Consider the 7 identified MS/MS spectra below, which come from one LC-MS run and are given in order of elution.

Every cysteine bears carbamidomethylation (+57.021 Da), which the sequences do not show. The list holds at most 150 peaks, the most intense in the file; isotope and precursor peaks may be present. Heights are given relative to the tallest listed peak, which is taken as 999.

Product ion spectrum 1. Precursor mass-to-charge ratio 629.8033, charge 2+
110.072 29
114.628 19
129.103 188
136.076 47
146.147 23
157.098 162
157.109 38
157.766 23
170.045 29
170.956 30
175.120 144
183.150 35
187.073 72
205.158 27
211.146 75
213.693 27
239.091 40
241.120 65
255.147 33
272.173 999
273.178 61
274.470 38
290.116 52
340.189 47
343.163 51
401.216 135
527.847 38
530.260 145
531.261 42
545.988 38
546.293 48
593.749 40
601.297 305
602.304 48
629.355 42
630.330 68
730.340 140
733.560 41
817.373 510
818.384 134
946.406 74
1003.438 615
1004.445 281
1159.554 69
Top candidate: VGVGESQ[Deamidated]AEEPR
Probability: 99%
Elemental formula: C51H83N15O22
Peaks accounted for: [(129.103, "a2"), (157.098, "b2"), (157.109, "y1-H2O"), (175.120, "y1"), (187.073, "int GE"), (255.147, "y2-NH3"), (272.173, "y2"), (273.178, "y2 iso1"), (343.163, "int GVGE"), (401.216, "y3"), (530.260, "y4"), (531.261, "y4 iso1"), (601.297, "y5"), (602.304, "y5 iso1"), (730.340, "y6"), (817.373, "y7"), (1003.438, "y9"), (1004.445, "y9 iso1")]

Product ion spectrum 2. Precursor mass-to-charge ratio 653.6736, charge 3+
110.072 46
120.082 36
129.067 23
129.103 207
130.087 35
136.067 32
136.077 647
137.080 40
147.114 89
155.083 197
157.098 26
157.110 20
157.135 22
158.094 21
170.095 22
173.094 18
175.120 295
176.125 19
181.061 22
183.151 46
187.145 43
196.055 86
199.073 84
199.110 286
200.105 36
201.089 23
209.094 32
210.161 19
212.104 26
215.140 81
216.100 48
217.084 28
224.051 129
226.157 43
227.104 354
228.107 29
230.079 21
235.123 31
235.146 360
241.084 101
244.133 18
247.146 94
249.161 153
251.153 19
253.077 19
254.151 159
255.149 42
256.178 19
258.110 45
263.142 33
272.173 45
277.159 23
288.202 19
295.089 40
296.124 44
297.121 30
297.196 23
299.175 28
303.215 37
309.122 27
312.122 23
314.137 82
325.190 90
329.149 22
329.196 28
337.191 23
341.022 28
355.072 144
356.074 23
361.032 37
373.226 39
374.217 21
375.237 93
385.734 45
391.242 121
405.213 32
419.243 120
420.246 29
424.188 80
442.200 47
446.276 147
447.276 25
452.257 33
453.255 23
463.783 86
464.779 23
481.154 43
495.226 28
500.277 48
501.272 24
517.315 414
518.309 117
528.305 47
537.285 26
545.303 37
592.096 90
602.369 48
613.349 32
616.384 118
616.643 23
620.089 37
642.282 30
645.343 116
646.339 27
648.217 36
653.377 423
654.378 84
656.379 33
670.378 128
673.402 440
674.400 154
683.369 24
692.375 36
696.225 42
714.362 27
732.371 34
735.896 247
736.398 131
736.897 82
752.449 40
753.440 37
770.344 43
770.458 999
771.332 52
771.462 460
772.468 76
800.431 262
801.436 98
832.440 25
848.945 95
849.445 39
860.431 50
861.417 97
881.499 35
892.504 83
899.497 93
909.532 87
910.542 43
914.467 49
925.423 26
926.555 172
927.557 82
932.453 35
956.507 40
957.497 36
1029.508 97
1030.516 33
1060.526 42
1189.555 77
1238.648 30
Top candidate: RVYPESQ[Deamidated]AQEPGVAASLR
Probability: 95%
Close rivals: RVYPESQAQ[Deamidated]EPGVAASLR (prob. 5%)
The peaks do not settle the modification site.
Elemental formula: C84H135N25O29
Peaks accounted for for the leading candidate: [(120.082, "b2-NH3(2+)"), (129.103, "int GV-CO"), (136.077, "Y immonium"), (137.080, "Y immonium iso1"), (155.083, "int PG"), (157.098, "int GV"), (157.110, "y1-H2O"), (158.094, "y1-NH3"), (173.094, "int Q[Deamidated]A-CO"), (175.120, "y1"), (176.125, "y1 iso1"), (199.073, "int ES-H2O"), (199.110, "int PE-CO"), (200.105, "int AQ"), (201.089, "int Q[Deamidated]A"), (209.094, "int PE-H2O"), (217.084, "int ES"), (227.104, "int PE"), (228.107, "int PE iso1"), (235.146, "int VY-CO"), (254.151, "int PGV"), (256.178, "b2"), (258.110, "int QE"), (263.142, "int VY"), (288.202, "y2"), (296.124, "int PES-H2O"), (299.175, "int GVAA"), (314.137, "int PES"), (325.190, "int PGVA"), (329.149, "int Q[Deamidated]AQ"), (375.237, "y3"), (385.734, "y8(2+)"), (391.242, "a3"), (419.243, "b3"), (420.246, "b3 iso1"), (446.276, "y4"), (447.276, "y4 iso1"), (517.315, "y5"), (616.384, "y6"), (642.282, "int PESQ[Deamidated]AQ"), (645.343, "b5"), (656.379, "y7-NH3"), (673.402, "y7"), (674.400, "y7 iso1"), (714.362, "b6-H2O"), (732.371, "b6"), (752.449, "y8-H2O"), (753.440, "y8-NH3"), (770.458, "y8"), (771.462, "y8 iso1"), (772.468, "y8 iso2"), (861.417, "b7"), (881.499, "y9-H2O"), (899.497, "y9"), (932.453, "b8"), (1060.526, "b9"), (1189.555, "b10")]

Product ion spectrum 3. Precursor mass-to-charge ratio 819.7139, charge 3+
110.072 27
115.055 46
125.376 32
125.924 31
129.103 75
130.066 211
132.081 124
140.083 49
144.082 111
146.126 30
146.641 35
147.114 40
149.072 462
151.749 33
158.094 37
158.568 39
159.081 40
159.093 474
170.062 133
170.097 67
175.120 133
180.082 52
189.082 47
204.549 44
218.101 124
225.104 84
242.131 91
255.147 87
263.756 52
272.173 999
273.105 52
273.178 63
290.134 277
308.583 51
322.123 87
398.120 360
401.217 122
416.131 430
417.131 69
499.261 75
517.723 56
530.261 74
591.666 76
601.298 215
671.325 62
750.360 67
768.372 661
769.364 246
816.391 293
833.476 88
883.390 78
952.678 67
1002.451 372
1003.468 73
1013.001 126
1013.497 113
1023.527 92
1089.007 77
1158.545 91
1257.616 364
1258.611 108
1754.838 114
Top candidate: WMDPGTSRGPDVGVGESQAEEPR
Probability: 90%
Elemental formula: C102H157N31O38S
Peaks accounted for: [(158.094, "y1-NH3"), (159.093, "W immonium"), (175.120, "y1"), (255.147, "y2-NH3"), (272.173, "y2"), (273.178, "y2 iso1"), (290.134, "a2"), (401.217, "y3"), (530.261, "y4"), (601.298, "y5"), (816.391, "y7"), (1002.451, "y9"), (1013.001, "y20(2+)"), (1013.497, "y20(2+) iso1"), (1158.545, "y11"), (1257.616, "y12"), (1258.611, "y12 iso1")]

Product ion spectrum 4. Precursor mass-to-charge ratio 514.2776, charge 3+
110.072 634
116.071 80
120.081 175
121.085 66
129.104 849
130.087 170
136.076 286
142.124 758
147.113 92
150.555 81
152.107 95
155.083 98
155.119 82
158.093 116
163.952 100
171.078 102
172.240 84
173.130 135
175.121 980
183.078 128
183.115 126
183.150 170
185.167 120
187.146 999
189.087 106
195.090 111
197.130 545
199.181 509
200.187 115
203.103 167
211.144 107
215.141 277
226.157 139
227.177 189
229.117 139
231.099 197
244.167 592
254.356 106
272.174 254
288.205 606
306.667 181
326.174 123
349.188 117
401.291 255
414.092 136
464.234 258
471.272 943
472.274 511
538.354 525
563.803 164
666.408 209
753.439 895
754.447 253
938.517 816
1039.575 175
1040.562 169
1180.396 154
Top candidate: ITEASTGQSQHLIR
Probability: 99%
Elemental formula: C64H109N21O23
Peaks accounted for: [(110.072, "H immonium"), (158.093, "y1-NH3"), (171.078, "int ST-H2O"), (175.121, "y1"), (187.146, "a2"), (189.087, "int ST"), (197.130, "b2-H2O"), (199.181, "int LI-CO"), (200.187, "int LI-CO iso1"), (203.103, "int TE-CO"), (215.141, "b2"), (227.177, "int LI"), (231.099, "int TE"), (288.205, "y2"), (326.174, "b3-H2O"), (401.291, "y3"), (538.354, "y4"), (563.803, "y10(2+)"), (666.408, "y5"), (753.439, "y6"), (754.447, "y6 iso1"), (938.517, "y8"), (1039.575, "y9")]

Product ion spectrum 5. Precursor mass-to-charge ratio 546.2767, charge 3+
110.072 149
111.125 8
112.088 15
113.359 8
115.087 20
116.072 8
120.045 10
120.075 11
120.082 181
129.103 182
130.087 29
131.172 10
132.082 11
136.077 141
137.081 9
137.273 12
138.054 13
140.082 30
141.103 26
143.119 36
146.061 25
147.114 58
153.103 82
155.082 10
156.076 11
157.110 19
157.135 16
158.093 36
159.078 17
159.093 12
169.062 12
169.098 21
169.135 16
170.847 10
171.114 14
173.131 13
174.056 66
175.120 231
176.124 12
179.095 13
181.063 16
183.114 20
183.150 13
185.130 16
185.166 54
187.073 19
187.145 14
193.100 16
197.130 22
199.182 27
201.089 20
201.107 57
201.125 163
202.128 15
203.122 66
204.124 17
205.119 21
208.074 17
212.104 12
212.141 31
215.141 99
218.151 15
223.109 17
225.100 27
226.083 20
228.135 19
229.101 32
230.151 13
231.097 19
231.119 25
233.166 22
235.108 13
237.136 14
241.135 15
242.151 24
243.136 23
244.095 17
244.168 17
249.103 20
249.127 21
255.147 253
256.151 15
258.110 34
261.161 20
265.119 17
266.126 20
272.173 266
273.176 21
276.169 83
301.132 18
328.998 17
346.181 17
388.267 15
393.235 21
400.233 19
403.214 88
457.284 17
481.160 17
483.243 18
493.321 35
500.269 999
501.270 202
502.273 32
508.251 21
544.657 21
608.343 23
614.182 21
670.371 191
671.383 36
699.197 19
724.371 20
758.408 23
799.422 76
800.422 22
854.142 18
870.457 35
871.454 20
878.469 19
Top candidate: [Acetyl]-ASLRCHAEGIPMPR
Probability: 99%
Elemental formula: C68H113N23O20S2
Peaks accounted for: [(110.072, "H immonium"), (112.088, "R-NH3 immonium"), (143.119, "int GI-CO"), (157.110, "y1-H2O"), (158.093, "y1-NH3"), (159.078, "int EG-CO"), (169.062, "int EG-H2O"), (171.114, "int GI"), (173.131, "int SL-CO"), (175.120, "y1"), (176.124, "y1 iso1"), (183.114, "int SL-H2O"), (187.073, "int EG"), (201.089, "b2"), (201.107, "int PM-CO"), (201.125, "int SL"), (202.128, "int SL iso1"), (229.101, "int PM"), (255.147, "y2-NH3"), (256.151, "y2-NH3 iso1"), (258.110, "int AEG"), (272.173, "y2"), (273.176, "y2 iso1"), (403.214, "y3"), (483.243, "y4-NH3"), (500.269, "y4"), (501.270, "y4 iso1"), (502.273, "y4 iso2"), (670.371, "y6"), (799.422, "y7"), (800.422, "y7 iso1"), (870.457, "y8"), (871.454, "y8 iso1")]

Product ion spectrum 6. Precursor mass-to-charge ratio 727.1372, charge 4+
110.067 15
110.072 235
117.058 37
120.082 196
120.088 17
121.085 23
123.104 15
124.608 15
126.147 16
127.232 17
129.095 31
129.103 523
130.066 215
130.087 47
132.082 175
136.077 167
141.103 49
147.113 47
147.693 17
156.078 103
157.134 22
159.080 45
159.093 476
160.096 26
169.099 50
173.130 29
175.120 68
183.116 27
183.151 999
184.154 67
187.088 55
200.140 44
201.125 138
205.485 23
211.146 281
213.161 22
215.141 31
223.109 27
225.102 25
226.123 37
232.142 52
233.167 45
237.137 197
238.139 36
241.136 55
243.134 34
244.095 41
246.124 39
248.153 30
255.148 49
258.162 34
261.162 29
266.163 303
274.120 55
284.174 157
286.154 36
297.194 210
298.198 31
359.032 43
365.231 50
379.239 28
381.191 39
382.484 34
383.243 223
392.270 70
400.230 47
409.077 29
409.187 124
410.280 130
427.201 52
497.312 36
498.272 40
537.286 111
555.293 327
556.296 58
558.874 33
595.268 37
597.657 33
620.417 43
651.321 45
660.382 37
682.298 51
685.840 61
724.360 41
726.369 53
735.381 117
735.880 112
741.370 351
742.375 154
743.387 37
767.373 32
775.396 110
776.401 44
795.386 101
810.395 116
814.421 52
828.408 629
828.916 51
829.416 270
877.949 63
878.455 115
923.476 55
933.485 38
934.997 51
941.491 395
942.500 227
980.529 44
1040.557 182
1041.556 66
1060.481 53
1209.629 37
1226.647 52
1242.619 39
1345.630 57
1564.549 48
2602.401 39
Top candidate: PLPAKLSYDKSHDQVWVLSWGDVHK
Probability: 99%
Elemental formula: C135H201N35O37
Peaks accounted for: [(110.072, "H immonium"), (129.103, "y1-H2O"), (130.087, "y1-NH3"), (136.077, "Y immonium"), (141.103, "int PA-CO"), (147.113, "y1"), (159.093, "W immonium"), (160.096, "W immonium iso1"), (169.099, "int PA"), (173.130, "int LS-CO"), (183.116, "int LS-H2O"), (183.151, "a2"), (184.154, "a2 iso1"), (200.140, "int AK"), (201.125, "int LS"), (211.146, "b2"), (213.161, "int VL"), (225.102, "int SH"), (237.137, "int VH"), (238.139, "int VH iso1"), (244.095, "int DQ"), (246.124, "int SW-CO"), (266.163, "y2-H2O"), (274.120, "int SW"), (284.174, "y2"), (297.194, "int PAK"), (298.198, "int PAK iso1"), (365.231, "y3-H2O"), (379.239, "b4"), (383.243, "y3"), (409.187, "int GDVH"), (410.280, "int LPAK"), (497.312, "int PAKLS"), (498.272, "y4"), (537.286, "y5-H2O"), (555.293, "y5"), (556.296, "y5 iso1"), (620.417, "b6"), (741.370, "y6"), (742.375, "y6 iso1"), (810.395, "y7-H2O"), (828.408, "y7"), (829.416, "y7 iso1"), (923.476, "y8-H2O"), (933.485, "b16(2+)"), (941.491, "y8"), (942.500, "y8 iso1"), (1040.557, "y9"), (1041.556, "y9 iso1"), (1209.629, "y10-NH3"), (1226.647, "y10")]

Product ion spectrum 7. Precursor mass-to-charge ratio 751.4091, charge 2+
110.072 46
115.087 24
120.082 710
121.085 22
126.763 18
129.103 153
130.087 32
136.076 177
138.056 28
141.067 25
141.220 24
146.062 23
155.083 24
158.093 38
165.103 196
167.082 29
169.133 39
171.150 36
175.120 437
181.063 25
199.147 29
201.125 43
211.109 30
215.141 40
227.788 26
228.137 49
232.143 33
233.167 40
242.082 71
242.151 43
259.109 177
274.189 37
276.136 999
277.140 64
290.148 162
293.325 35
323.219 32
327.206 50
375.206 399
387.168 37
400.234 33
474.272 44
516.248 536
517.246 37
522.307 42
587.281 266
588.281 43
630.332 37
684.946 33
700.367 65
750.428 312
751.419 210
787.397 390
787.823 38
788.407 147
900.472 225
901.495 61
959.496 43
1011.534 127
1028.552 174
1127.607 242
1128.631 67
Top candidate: FQVVQLSLAPEDR
Probability: 99%
Elemental formula: C67H108N18O21
Peaks accounted for: [(120.082, "F immonium"), (121.085, "F immonium iso1"), (158.093, "y1-NH3"), (171.150, "int VV-CO"), (175.120, "y1"), (199.147, "int VV"), (201.125, "int LS"), (228.137, "int QV"), (242.151, "int QL"), (259.109, "b2-NH3"), (276.136, "b2"), (277.140, "b2 iso1"), (290.148, "y2"), (327.206, "int QVV"), (375.206, "b3"), (474.272, "b4"), (516.248, "y4"), (517.246, "y4 iso1"), (587.281, "y5"), (588.281, "y5 iso1"), (700.367, "y6"), (787.397, "y7"), (788.407, "y7 iso1"), (900.472, "y8"), (1028.552, "y9"), (1127.607, "y10")]

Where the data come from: This sample is of Homo sapiens origin. Precursor fragmentation: HCD.